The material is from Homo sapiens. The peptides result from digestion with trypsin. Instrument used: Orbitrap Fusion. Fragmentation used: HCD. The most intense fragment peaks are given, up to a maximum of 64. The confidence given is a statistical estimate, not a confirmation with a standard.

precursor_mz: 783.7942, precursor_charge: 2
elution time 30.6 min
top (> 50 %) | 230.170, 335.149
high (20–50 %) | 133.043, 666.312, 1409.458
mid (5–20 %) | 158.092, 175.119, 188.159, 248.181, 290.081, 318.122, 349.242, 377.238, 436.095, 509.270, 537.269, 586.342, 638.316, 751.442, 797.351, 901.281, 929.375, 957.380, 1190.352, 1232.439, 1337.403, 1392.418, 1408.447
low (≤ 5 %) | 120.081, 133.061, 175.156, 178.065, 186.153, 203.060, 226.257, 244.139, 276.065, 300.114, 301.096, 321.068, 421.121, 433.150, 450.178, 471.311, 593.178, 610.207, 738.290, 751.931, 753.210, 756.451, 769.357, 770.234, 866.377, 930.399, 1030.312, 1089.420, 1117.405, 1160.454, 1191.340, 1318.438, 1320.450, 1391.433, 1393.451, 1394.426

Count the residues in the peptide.
The peptide is 9 residues long.

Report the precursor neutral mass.
From (m/z − 1.00728) × 2 we get 1565.574 Da.

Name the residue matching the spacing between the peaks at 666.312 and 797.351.
The gap is 131.039, which matches methionine (M), residue mass 131.040.

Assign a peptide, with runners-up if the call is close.
[TMT6plex]-FC[Carbamidomethyl]EMC[Carbamidomethyl]C[Carbamidomethyl]DC[Carbamidomethyl]R [near certain, 99%]

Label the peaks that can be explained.
120.081: Imm-F
133.043: Imm-C(cam)
158.092: y1-NH3
175.119: y1
230.170: cleaved tag
276.065: int C[Carbamidomethyl]D
290.081: int C[Carbamidomethyl]E
318.122: y2-NH3
321.068: int C[Carbamidomethyl]C[Carbamidomethyl]
335.149: y2
349.242: a1
377.238: b1
421.121: int C[Carbamidomethyl]EM
433.150: y3-NH3
436.095: int C[Carbamidomethyl]C[Carbamidomethyl]D
450.178: y3
509.270: a2
537.269: b2
593.178: y4-NH3
610.207: y4
638.316: a3
666.312: b3
753.210: y5-NH3
769.357: a4
770.234: y5
797.351: b4
901.281: y6
957.380: b5
1030.312: y7
1089.420: a6
1117.405: b6
1190.352: y8
1232.439: b7

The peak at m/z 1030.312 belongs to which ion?
m/z 1030.312 is y7: the last 7 residues (EMCCDCR), charge 1+.

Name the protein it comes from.
Serine/threonine-protein phosphatase 4 regulatory subunit 1 (PPP4R1, Q8TF05), residues 217 to 225.

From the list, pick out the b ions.
b1, b2, b3, b4, b5, b6 and b7.